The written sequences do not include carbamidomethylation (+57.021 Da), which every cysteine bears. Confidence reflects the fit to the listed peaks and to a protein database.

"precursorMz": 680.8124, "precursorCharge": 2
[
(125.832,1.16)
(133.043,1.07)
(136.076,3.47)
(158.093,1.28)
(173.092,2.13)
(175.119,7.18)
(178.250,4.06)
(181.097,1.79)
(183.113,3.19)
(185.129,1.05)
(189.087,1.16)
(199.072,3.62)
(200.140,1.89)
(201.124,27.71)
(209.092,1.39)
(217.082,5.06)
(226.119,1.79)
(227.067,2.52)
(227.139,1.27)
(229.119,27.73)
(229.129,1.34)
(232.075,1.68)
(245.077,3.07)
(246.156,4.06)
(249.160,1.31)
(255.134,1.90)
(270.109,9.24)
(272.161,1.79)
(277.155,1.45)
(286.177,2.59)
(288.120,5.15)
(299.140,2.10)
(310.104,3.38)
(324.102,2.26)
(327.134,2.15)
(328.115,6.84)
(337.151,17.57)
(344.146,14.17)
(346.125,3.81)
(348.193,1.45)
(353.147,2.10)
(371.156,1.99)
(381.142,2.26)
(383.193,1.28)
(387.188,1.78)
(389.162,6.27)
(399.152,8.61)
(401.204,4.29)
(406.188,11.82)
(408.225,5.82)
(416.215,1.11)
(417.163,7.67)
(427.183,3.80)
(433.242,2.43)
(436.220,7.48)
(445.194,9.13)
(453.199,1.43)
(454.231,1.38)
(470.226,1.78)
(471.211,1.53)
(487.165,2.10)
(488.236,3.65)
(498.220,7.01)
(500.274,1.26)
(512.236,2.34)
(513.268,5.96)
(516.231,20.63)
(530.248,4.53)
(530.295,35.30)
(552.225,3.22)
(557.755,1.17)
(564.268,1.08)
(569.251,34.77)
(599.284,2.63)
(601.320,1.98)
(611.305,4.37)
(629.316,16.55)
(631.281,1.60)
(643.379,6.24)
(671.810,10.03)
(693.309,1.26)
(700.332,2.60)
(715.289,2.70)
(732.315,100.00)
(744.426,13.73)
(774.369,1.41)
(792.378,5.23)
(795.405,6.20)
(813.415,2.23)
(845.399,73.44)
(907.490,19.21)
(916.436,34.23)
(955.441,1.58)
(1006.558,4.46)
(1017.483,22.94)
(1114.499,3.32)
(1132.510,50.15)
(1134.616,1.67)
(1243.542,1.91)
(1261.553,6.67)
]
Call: unknown

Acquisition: Source species: Homo sapiens. Proteins were digested with trypsin. Instrument: Orbitrap Fusion Lumos; fragmentation: HCD.